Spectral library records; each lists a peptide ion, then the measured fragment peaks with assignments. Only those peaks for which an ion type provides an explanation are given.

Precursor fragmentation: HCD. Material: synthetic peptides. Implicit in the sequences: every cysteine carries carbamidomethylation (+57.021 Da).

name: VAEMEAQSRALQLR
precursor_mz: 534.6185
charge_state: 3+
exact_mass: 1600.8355
#质荷比	相对强度	归属
143.118	36.7	a2
171.113	34.7	b2
173.092	6.4	int(AE-28)
175.119	24.1	y1
201.087	11.6	int(AE)
233.095	9.6	int(EM-28)
243.079	4.1	int(EM-18)
261.090	9.7	int(EM)
271.177	3.8	y2-17
288.202	4.0	y2
300.155	7.2	b3
332.126	5.0	int(AEM)
416.263	4.1	y3
422.263	4.4	y7^2+
486.290	6.0	y8^2+
521.809	44.7	y9^2+
529.344	4.0	y4
577.326	5.6	y10-18^2+
586.331	36.4	y10^2+
600.382	9.8	y5
651.851	66.1	y11^2+
707.368	18.2	y12-18^2+
716.372	100.0	y12^2+
751.891	96.3	y13^2+
826.489	11.8	y7-17
954.548	7.5	y8-17
1025.586	9.5	y9-17
1154.630	5.5	y10-17
$$$$
Confidence in the match: firm

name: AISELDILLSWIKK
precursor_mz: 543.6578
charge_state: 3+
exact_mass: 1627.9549
#质荷比	相对强度	归属
102.054	9.0	immonium E
129.102	26.4	y1-18
130.086	7.2	y1-17
147.112	16.9	y1
157.133	100.0	a2
185.128	24.0	b2
189.086	14.9	int(SE-28)
217.081	36.1	int(SE)
229.119	7.5	int(LD)
275.207	15.1	y2
445.192	18.3	int(SELD)
574.372	19.6	y4
614.888	13.3	y10^2+
661.408	26.9	y5
722.922	43.4	y12^2+
774.484	24.4	y6
887.563	23.3	y7
1000.656	15.2	y8
1115.685	20.6	y9
$$$$
Confidence in the match: firm

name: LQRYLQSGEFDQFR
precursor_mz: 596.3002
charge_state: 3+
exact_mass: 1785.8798
#质荷比	相对强度	归属
101.071	19.5	immonium Q
120.081	87.8	immonium F
136.076	25.9	immonium Y
158.092	13.3	y1-17
175.119	44.0	y1
187.071	15.0	int(GE)
242.149	12.3	b2
274.103	11.7	int(SGE)
305.160	16.6	y2-17
322.188	21.2	y2
391.160	10.9	int(FDQ)
398.250	38.9	b3
433.216	20.7	y3-17
450.245	100.0	y3
533.319	28.1	a4
548.246	11.9	y4-17
561.314	44.5	b4
565.273	64.9	y4
646.403	38.4	a5
674.397	46.5	b5
712.340	77.9	y5
773.373	10.1	y12^2+
802.456	23.8	b6
841.383	20.9	y6
898.405	39.8	y7
946.508	12.7	b8
985.435	56.7	y8
1047.560	10.3	a9
1075.557	12.6	b9
$$$$
Confidence in the match: firm

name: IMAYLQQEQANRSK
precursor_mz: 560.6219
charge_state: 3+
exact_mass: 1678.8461
#质荷比	相对强度	归属
129.102	12.0	y1-18
136.076	52.4	immonium Y
175.090	9.6	int(MA-28)
203.085	16.3	int(MA)
207.113	39.7	int(AY-28)
217.137	100.0	a2
235.107	43.3	int(AY)
242.150	17.7	int(LQ)
245.132	29.7	b2
249.160	17.3	int(YL-28)
277.154	7.6	int(YL)
316.169	9.0	b3
348.190	12.0	int(AYL)
366.148	25.2	int(MAY)
472.232	7.8	y8-17^2+
504.289	15.1	y4
535.770	15.8	y9-18^2+
536.265	30.3	y9-17^2+
544.775	8.2	y9^2+
575.328	26.9	y5
601.317	21.7	y10^2+
682.847	11.4	y11^2+
686.356	10.0	y6-17
703.384	33.8	y6
718.367	15.9	y12^2+
815.396	8.5	y7-17
832.425	44.6	y7
942.469	7.8	y8-18
943.456	19.5	y8-17
960.484	57.0	y8
1071.520	19.6	y9-17
1088.543	38.7	y9
1201.627	16.6	y10
$$$$
Confidence in the match: firm